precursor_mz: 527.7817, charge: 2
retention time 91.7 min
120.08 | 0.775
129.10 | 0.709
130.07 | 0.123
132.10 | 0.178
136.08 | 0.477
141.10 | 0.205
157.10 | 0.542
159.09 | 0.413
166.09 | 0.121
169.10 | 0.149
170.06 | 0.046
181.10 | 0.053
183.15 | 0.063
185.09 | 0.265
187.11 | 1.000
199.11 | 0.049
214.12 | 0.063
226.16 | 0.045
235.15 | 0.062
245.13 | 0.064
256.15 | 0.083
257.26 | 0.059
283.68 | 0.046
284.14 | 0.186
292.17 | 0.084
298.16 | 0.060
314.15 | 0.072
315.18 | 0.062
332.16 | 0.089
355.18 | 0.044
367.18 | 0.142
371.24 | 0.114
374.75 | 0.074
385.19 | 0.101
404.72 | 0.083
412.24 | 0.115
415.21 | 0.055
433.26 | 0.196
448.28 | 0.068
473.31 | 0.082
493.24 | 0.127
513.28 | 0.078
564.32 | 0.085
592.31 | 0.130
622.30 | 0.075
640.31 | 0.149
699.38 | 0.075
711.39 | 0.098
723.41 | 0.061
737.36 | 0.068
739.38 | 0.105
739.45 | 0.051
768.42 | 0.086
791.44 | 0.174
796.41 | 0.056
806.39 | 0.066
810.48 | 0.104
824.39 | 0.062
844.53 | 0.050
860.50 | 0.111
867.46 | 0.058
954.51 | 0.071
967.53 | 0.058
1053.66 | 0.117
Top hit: SPFSYKNVL (0.99)
Modified residues: none
Precursor neutral mass: 1053.549 Da
Residues the ladder does not order: S4-Y5, K6-N7
Peak assignments:
mz,ion
120.08,imm. F
132.10,y_1
136.08,imm. Y
157.10,a_2
185.09,b_2
314.15,b_3-H2O
332.16,b_3
473.31,y_4
493.24,internal-SYKN
723.41,y_6
737.36,internal-PFSYKN
806.39,b_7-H2O
824.39,b_7
967.53,y_8

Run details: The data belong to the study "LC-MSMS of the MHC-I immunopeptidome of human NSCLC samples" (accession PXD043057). Species sampled: Homo sapiens. Recorded for this sample: material: lung tumor tissue; clinical group: non-small cell lung carcinoma; extract: MHC class I immunoprecipitation (W6/32), eluted peptides. Prep note: protease digestion skipped. Acquired on orbitrap.